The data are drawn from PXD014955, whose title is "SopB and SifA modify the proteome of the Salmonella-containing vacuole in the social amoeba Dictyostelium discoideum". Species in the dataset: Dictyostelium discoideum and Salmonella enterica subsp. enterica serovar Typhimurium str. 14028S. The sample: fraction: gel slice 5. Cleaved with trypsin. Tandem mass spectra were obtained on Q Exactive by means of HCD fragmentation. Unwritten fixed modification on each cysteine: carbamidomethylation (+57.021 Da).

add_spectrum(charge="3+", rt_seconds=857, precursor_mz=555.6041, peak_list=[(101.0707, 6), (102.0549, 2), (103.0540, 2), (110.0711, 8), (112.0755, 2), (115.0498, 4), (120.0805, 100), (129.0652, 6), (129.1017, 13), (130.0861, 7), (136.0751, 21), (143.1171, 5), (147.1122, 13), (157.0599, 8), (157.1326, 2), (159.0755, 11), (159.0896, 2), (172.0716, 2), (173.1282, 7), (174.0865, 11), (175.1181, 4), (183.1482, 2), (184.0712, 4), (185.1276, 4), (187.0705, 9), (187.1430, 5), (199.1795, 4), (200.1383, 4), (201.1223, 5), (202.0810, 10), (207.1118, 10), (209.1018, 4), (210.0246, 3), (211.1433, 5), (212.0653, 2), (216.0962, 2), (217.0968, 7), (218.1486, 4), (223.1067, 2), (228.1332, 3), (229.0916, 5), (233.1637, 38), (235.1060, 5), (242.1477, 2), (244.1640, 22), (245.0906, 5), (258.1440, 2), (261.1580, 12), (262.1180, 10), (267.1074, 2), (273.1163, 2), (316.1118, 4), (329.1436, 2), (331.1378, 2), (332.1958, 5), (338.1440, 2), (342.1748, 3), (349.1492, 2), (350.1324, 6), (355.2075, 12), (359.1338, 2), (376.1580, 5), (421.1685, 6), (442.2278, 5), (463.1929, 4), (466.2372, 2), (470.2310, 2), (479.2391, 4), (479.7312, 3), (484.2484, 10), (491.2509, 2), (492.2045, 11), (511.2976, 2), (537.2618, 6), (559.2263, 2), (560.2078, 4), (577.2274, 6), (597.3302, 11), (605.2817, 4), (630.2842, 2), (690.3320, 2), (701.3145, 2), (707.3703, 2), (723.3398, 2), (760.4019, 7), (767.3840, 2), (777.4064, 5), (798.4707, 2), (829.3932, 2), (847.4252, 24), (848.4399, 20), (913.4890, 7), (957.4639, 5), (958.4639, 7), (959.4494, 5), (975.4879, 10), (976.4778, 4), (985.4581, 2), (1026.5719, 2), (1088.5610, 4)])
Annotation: Q immonium at 101.0707; E immonium at 102.0549; H immonium at 110.0711; F immonium at 120.0805; y1-H2O at 129.1017; y1-NH3 at 130.0861; Y immonium at 136.0751; y1 at 147.1122; a2 at 174.0865; b2-H2O at 184.0712; y2-H2O at 200.1383; y2-NH3 at 201.1223; b2 at 202.0810; internal-SF-CO at 207.1118; internal-HA at 209.1018; internal-QS at 216.0962; internal-SF-H2O at 217.0968; y2 at 218.1486; internal-NI at 228.1332; internal-NN at 229.0916; internal-SF at 235.1060; internal-IQ at 242.1477; internal-FN at 262.1180; internal-EH at 267.1074; b3-H2O at 331.1378; internal-EHA at 338.1440; internal-NNI at 342.1748; b3 at 349.1492; y3 at 355.2075; internal-FNN at 376.1580; b4 at 463.1929; y4-H2O at 466.2372; internal-NNIQ at 470.2310; y8-H2O++ at 479.2391; y8-NH3++ at 479.7312; y4 at 484.2484; b5-H2O at 559.2263; b5-NH3 at 560.2078; b5 at 577.2274; y5 at 597.3302; y6 at 760.4019; y7 at 847.4252; y8-H2O at 957.4639; y8-NH3 at 958.4639; y8 at 975.4879; y9 at 1088.5610
Interpretation: NSFNNIQSYIEHAK
Confidence in the match: 99%
Other candidates: none close
Modifications: none; Molecular formula: C73H109N21O24; Theoretical neutral mass: 1663.7954 Da; Matched intensity: 58%; Protein match: Delta-1-pyrroline-5-carboxylate dehydrogenase, mitochondrial (DDB_G0283293, Q54RA2); Position in protein: 386-399; Precursor neutral mass: 1663.790 Da; Order not shown by the fragments: N1-S2